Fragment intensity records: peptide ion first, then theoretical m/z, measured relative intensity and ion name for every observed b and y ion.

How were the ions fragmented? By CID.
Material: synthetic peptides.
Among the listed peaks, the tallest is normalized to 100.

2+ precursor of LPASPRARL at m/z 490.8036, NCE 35
211.144	1	b2
350.217	2	y6^2
359.240	1	y3
369.213	2	b4
425.256	22	b8^2
434.262	100	y8^2

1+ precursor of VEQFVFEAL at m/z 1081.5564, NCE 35
357.177	2	b3
479.250	1	y4
504.245	6	b4
578.318	3	y5
603.314	19	b5
725.387	2	y6
750.382	19	b6
853.445	5	y7
879.425	50	b7
950.462	100	b8

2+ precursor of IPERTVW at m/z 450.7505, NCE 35
205.097	21	y1
211.144	3	b2
304.166	2	y2
340.187	2	b3
348.706	7	b6^2
394.208	100	y6^2
405.213	9	y3
561.314	3	y4
597.336	3	b5
690.357	12	y5
696.404	46	b6
787.410	13	y6

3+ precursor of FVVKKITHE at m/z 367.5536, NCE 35
148.060	3	y1
247.144	9	b2
250.129	3	y4^2
285.119	2	y2
314.177	2	y5^2
358.247	2	b6^2
378.224	4	y6^2
386.167	6	y3
427.758	100	y7^2
477.300	51	b8^2
499.251	4	y4
602.402	1	b5
627.346	7	y5

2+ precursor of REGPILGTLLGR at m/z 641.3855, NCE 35
232.140	6	y2
286.151	20	b2
333.700	1	b6^2
343.172	8	b3
345.224	7	y3
362.211	2	b7^2
412.735	5	b8^2
440.225	4	b4
458.309	9	y4
469.277	4	b9^2
470.303	3	y9^2
498.814	1	y10^2
525.819	13	b10^2
553.309	26	b5
554.330	9	b11^2
559.356	10	y5
563.335	2	y11^2
616.378	47	y6
666.393	33	b6
723.415	12	b7
729.462	26	y7
824.462	36	b8
842.546	5	y8
937.547	62	b9
939.599	28	y9
996.620	100	y10
1050.631	46	b10
1107.652	68	b11
1125.663	79	y11

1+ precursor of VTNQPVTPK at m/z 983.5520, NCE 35
315.166	2	b3
345.213	15	y3
443.225	21	b4
444.282	1	y4
540.278	12	b5
541.334	100	y5
639.346	11	b6
669.393	6	y6
740.394	50	b7
783.436	15	y7
837.446	3	b8
884.484	6	y8

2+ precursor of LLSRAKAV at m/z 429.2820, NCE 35
189.123	22	y2
227.175	19	b2
314.207	7	b3
316.198	8	y6^2
317.218	2	y3
335.224	12	b6^2
370.742	100	b7^2
372.740	56	y7^2
388.255	5	y4
470.309	4	b4
541.346	5	b5
544.357	7	y5
631.389	81	y6
669.441	59	b6
740.478	7	b7
744.473	18	y7

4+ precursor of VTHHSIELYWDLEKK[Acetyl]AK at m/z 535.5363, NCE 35
172.788	4	y4^3
194.631	1	y3^2
201.123	6	b2
258.679	3	y4^2
281.640	3	b5^2
323.200	1	y5^2
338.182	14	b3
379.742	23	y6^2
388.255	8	y3
402.704	19	b7^2
408.220	7	y9^3
422.880	1	b10^3
437.256	5	y7^2
445.915	9	y10^3
459.246	16	b8^2
461.223	2	b11^3
475.241	5	b4
488.929	6	y11^3
498.917	4	b12^3
516.350	13	y4
526.624	44	y12^3
530.295	13	y8^2
555.635	1	y13^3
562.273	4	b5
584.630	1	b14^3
601.321	9	y14^3
611.827	50	y9^2
633.817	2	b10^2
641.332	20	b15^3
645.393	7	y5
647.007	100	y15^3
665.011	5	b16^3
668.369	45	y10^2
675.357	6	b6
680.690	48	y16^3
691.330	11	b11^2
732.890	51	y11^2
747.872	2	b12^2
758.477	2	y6
789.432	4	y12^2
804.400	6	b7
812.394	1	b13^2
832.948	10	y13^2
873.504	3	y7
901.478	18	y14^2
917.484	3	b8
961.494	1	b15^2
1059.583	1	y8
1080.547	2	b9

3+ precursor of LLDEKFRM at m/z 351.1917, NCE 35
150.058	13	y1
227.175	8	b2
291.165	2	y4^2
306.159	90	y2
342.202	100	b3
413.200	38	y6^2
453.228	10	y3
469.742	40	y7^2
471.245	4	b4

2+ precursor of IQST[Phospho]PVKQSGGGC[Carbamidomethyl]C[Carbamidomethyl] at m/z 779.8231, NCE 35
242.150	14	b2
329.182	6	b3
339.079	12	y2
396.101	11	y3
427.168	3	y8^2
453.122	9	y4
481.739	2	b8^2
510.144	27	y5
525.255	6	b9^2
553.766	4	b10^2
597.176	32	y6
610.787	11	b12^2
615.736	5	y11^2
659.252	18	y12^2
690.802	29	b13^2
706.317	21	b6
723.281	13	y13^2
725.234	49	y7
834.412	27	b7
853.329	49	y8
952.398	2	y9
962.471	13	b8
1049.450	100	y10
1106.524	15	b10
1163.546	14	b11
1220.567	14	b12
1230.464	6	y11
1317.496	31	y12
1380.598	17	b13

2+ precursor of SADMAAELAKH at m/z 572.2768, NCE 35
274.103	49	b3
284.172	8	y2
299.171	2	y5^2
334.690	1	y6^2
355.209	16	y3
370.208	12	y7^2
405.144	7	b4
435.729	53	y8^2
468.293	22	y4
476.181	22	b5
493.242	100	y9^2
494.742	4	b10^2
528.761	18	y10^2
547.218	12	b6
597.336	27	y5
668.373	82	y6
676.261	14	b7
739.410	70	y7
789.345	19	b8
860.382	30	b9
870.450	24	y8
985.477	20	y9
988.477	16	b10